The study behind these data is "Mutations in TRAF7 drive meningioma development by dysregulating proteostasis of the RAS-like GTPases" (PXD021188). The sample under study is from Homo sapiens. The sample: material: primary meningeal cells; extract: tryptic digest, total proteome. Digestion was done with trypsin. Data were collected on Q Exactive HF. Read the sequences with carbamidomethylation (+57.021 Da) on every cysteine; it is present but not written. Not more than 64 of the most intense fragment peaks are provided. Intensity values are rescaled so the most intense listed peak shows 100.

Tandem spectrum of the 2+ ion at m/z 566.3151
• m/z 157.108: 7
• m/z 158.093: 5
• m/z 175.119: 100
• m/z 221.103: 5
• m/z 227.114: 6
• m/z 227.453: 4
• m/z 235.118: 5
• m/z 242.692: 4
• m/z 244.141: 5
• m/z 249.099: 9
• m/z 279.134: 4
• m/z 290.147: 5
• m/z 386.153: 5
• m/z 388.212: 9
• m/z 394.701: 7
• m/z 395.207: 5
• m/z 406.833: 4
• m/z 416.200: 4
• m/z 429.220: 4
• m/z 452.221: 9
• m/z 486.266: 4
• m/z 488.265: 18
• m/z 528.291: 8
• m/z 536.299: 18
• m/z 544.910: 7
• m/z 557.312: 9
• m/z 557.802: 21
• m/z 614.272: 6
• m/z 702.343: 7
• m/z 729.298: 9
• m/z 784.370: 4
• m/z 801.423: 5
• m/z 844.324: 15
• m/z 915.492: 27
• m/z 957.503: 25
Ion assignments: 175.12 y1, 388.21 y6^2, 244.14 b2, 486.27 b4, 702.34 b6, 801.42 b7, 957.50 b8, 157.11 y1-H2O, 158.09 y1-NH3, 227.11 b2-NH3, 784.37 b7-NH3, 557.31 precursor-H2O^2, 557.80 precursor-NH3^2
What it could be:
#1 SRIESEVRR - 98%
Elemental formula: C45H82N18O16 | Precursor mass error: +0.0 ppm | From protein: Centromere/kinetochore protein zw10 homolog (ZW10, O43264) | Protein positions: 75-83 | Taxon: Homo sapiens | Observed mass: 1130.616 Da | Stretches of unproven order: S1-R2, S5-E6